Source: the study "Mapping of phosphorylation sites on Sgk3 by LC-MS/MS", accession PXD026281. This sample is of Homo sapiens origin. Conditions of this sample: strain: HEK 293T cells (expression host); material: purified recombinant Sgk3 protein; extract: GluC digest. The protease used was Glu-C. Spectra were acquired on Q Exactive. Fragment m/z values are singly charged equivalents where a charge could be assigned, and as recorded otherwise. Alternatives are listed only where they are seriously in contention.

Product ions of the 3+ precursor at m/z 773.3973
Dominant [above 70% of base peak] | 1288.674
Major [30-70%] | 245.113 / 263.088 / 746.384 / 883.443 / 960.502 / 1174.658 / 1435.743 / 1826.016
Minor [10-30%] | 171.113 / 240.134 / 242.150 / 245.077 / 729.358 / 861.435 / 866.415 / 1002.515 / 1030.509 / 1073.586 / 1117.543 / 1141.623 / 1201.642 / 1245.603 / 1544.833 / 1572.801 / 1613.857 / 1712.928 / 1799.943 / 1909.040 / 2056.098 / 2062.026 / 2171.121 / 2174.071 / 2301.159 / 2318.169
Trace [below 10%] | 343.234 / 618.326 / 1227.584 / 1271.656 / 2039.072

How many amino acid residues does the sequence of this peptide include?
Its length is 19 residues.

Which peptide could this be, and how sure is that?
KQDFVQHFSQIVRVLTEDE - confident, 99%

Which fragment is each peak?
y2 +DE (263.088), y7 (861.435), y8 +V (960.502), y9 +I (1073.586), y10 +Q (1201.642), y11 +S (1288.674), y12 +F (1435.743), y13 +H (1572.801), y15 +VQ (1799.943), y17 +DF (2062.026), b5 (618.326), b6 +Q (746.384), b7 +H (883.443), b8 +F (1030.509), b9 +S (1117.543), b10 +Q (1245.603), b13 +IVR (1613.857), b14 +V (1712.928), b15 +L (1826.016), b17 +TE (2056.098), b18 +D (2171.121), y2-H2O (245.077), y11-NH3 (1271.656), b2-NH3 (240.134), b6-NH3 (729.358), b7-NH3 (866.415), b10-H2O (1227.584), b16-H2O (1909.040), b17-NH3 (2039.072), a8 (1002.515), prec (2318.169), internal-QI (242.150)

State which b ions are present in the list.
b5, b6, b7, b8, b9, b10, b13, b14, b15, b17 and b18.

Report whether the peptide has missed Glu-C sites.
Yes; the enzyme missed 1, after E17.

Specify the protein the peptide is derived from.
Farnesyl pyrophosphate synthase (FDPS, P14324), residues 80 to 98.

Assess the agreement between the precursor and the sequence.
Calc. m/z 773.3974, error -0.1 ppm.